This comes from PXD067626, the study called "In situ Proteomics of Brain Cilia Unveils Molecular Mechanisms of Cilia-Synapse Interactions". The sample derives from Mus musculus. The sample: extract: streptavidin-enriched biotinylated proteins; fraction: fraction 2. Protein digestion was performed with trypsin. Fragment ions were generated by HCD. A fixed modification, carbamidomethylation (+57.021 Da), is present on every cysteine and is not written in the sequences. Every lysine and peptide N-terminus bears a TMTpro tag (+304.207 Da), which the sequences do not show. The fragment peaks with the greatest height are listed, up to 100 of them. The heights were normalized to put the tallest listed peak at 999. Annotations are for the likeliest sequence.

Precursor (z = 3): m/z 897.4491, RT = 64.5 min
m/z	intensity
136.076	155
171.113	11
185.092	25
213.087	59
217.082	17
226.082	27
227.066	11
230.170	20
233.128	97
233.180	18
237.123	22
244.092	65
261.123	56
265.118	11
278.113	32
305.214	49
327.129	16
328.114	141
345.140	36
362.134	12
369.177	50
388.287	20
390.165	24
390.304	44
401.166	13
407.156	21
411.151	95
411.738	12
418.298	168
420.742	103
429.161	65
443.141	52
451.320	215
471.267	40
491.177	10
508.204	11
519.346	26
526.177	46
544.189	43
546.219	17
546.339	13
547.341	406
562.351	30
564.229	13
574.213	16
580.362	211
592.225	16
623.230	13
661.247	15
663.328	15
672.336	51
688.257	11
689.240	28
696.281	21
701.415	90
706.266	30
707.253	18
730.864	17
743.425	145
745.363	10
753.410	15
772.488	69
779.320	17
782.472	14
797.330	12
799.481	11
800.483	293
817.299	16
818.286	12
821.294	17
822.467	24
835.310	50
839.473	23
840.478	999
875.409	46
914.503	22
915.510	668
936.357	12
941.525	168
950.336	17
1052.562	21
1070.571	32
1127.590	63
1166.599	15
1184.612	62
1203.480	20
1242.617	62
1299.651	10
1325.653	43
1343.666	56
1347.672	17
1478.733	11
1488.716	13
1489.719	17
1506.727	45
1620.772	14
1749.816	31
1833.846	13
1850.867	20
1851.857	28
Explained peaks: {"y4+": 840.478, "b6+": 915.510, "b2+": 547.341, "b5+": 800.483, "y1+": 451.320, "y2+": 580.362, "y5+": 941.525, "b1+": 418.298, "imm(Y)": 136.076, "y3+": 743.425, "int(DPD)": 328.114, "y4++": 420.742, "int(PY-CO)": 233.128, "b4+": 701.415, "a5+": 772.488, "int(PDDT)": 429.161, "int(NE)": 244.092, "b8+": 1127.590, "y7+": 1184.612, "b9+": 1242.617, "int(DP)": 213.087, "b10+": 1343.666, "int(PY)": 261.123, "int(DPDD)": 443.141, "int(PGVD)": 369.177, "intact tag": 305.214, "b11+": 1506.727, "a1+": 390.304, "b10-H2O+": 1325.653, "y5++": 471.267, "int(NET)": 345.140, "int(YN)": 278.113, "y6+": 1070.571, "b13+": 1749.816, "y2-H2O+": 562.351, "int(PDDTYN)": 706.266, "b14+ M+1": 1851.857, "int(NE-H2O)": 226.082, "a2+": 519.346, "int(DP-CO)": 185.092, "y4-H2O+": 822.467, "int(PYE)": 390.165, "int(TY-CO)": 237.123, "int(YNE)": 407.156, "y6-H2O+": 1052.562, "b14+": 1850.867, "y8+": 1347.672, "int(DT)": 217.082, "b11-H2O+ M+1": 1489.719, "int(PDDTY)": 592.225, "int(NET-H2O)": 327.129, "y7-H2O+": 1166.599, "b12+": 1620.772, "b5-H2O+": 782.472, "b11-H2O+": 1488.716, "b14-NH3+": 1833.846, "y4-H2O++": 411.738, "int(TYNE)": 508.204, "int(TY)": 265.118, "a11+": 1478.733}
Candidate: IEPGVDPDDTYNETPYEK, probability 99%
Chemical formula: C107[13C]14H182N22[15N]4O42 | Theoretical neutral mass: 2689.3256 Da | Intensity explained: 86% | Bond coverage: 15 of 17 | Protein: Aminopeptidase B (Rnpep, Q8VCT3) | Residues: 399-416